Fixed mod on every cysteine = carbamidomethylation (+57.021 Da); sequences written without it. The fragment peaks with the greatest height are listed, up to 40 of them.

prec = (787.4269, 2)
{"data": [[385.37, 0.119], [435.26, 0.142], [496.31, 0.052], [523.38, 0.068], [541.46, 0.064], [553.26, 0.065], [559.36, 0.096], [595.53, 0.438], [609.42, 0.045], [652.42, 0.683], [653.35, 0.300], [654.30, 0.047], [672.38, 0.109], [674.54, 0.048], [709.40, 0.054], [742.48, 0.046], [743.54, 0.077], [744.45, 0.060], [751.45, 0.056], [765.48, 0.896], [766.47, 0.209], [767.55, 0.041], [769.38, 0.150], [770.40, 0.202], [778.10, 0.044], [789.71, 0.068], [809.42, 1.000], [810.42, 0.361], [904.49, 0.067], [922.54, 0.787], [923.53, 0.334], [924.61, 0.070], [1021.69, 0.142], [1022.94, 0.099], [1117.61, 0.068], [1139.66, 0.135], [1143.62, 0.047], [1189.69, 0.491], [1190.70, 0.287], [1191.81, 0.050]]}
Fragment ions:
b4: 385.37
y3: 435.26
b6: 553.26
y10²⁺: 595.53
b7: 652.42
b7 isotope: 653.35
y12²⁺: 709.40
b8: 765.48
b8 isotope: 766.47
y6: 809.42
y6 isotope: 810.42
y7-H2O: 904.49
y7: 922.54
y7 isotope: 923.53
y8: 1021.69
b11: 1139.66
y10: 1189.69
y10 isotope: 1190.70
Candidate: GVLDPAVLPNYPYR, 90%
Modified residues: none
Molecular formula: C74H112N18O20
Theoretical neutral mass: 1572.8300 Da
Explained intensity: 80%
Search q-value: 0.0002
Species: Myxococcus xanthus
Measured neutral mass: 1572.839 Da
Order not fixed by the main ion series: G1-V2, L3-D4, P5-A6, P9-Y11, P12-R14

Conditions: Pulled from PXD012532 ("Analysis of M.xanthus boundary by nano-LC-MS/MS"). The specimen is from Myxococcus xanthus DK 1622. Recorded for this sample: strain: DK1622; material: colony cells from interaction zone; medium: CTT agar (1.5%); pairing: wild type with wild type (non-boundary); genotype: wild type. Digestion of the proteins employed trypsin. The measurements used LTQ Orbitrap Velos as the mass spectrometer and CID for fragmentation. Low-resolution MS/MS; allow 0.5 m/z on fragment masses.